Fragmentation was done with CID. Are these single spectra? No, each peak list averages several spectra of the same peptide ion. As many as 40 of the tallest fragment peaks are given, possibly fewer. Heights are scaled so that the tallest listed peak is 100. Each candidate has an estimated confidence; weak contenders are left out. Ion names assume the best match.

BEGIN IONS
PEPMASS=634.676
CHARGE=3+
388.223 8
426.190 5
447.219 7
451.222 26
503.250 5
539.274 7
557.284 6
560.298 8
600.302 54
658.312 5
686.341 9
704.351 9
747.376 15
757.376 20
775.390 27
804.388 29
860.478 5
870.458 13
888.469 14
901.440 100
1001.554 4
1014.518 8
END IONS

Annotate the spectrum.
388.22 y(3) +NVR, 503.25 y(4) +D, 600.30 y(5) +P, 747.38 y(6) +F, 804.39 y(7) +G, 901.44 y(8) +P, 451.22 y(8) 2+, 1014.52 y(9) +L, 557.28 b(6), 704.35 b(7) +F, 775.39 b(8) +A, 888.47 b(9) +I, 1001.55 b(10) +L, 426.19 b(5)-H2O, 539.27 b(6)-H2O, 686.34 b(7)-H2O, 757.38 b(8)-H2O, 870.46 b(9)-H2O, 860.48 a(9), 447.22 DLFA internal

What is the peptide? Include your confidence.
AGTVDLFAILPGFPDNVR, probability 0.99

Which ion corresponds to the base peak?
m/z 901.440 is due to y(8), that is, the last 8 residues (PGFPDNVR), charge 1+.